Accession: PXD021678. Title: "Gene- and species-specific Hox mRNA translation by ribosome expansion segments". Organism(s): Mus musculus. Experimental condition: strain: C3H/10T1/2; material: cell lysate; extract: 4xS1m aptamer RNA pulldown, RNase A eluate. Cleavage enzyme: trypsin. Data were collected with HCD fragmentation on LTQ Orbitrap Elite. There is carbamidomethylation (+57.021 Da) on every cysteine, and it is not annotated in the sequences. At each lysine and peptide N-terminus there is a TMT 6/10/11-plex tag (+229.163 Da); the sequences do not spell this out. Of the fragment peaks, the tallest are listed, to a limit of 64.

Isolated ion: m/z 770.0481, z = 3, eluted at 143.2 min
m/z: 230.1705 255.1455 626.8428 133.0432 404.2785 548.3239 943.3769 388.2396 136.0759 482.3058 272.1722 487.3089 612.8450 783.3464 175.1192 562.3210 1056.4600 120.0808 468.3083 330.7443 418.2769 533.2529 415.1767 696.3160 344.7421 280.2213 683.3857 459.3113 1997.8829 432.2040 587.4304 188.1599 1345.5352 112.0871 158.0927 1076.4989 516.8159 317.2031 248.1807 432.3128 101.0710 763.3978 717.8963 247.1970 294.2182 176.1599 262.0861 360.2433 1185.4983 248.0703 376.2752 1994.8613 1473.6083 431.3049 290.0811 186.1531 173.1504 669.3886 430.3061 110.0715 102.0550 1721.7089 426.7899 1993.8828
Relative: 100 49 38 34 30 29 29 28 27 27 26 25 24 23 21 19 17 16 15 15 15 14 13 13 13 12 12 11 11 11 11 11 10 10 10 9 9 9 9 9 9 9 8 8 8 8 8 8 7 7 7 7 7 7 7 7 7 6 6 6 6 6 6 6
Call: KTFQCELCSYTCPR
Confidence: 99%
Elemental formula: C93[13C]8H160N24[15N]2O29S3
Calculated mass: 2307.1216 Da
Mass error: +0.4 ppm
Intensity explained: 64%
Bond coverage: 13 of 13
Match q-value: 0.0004
Protein match: Transcriptional repressor CTCF (Ctcf, Q61164)
Location: 264-277
Organism: Mus musculus
Observed mass: 2307.122 Da
Order not fixed by the main ion series: none
Matched peaks: 230.1705 = intact tag; 255.1455 = y2-NH3; 626.8428 = b6++; 133.0432 = imm(C(cam)); 943.3769 = y7; 136.0759 = imm(Y); 482.3058 = b4++; 272.1722 = y2; 783.3464 = y6; 175.1192 = y1; 562.3210 = b5++; 1056.4600 = y8; 120.0808 = imm(F); 418.2769 = b3++; 533.2529 = y4; 415.1767 = y3-NH3; 696.3160 = y5; 344.7421 = b2++; 683.3857 = b7++; 432.2040 = y3; 587.4304 = b1; 1345.5352 = y10; 112.0871 = imm(R-NH3); 158.0927 = y1-NH3; 101.0710 = imm(Q); 763.3978 = b8++; 294.2182 = b1++; 262.0861 = TC internal; 1185.4983 = y9; 248.0703 = CS internal; 290.0811 = CE internal; 102.0550 = imm(E); 1721.7089 = y13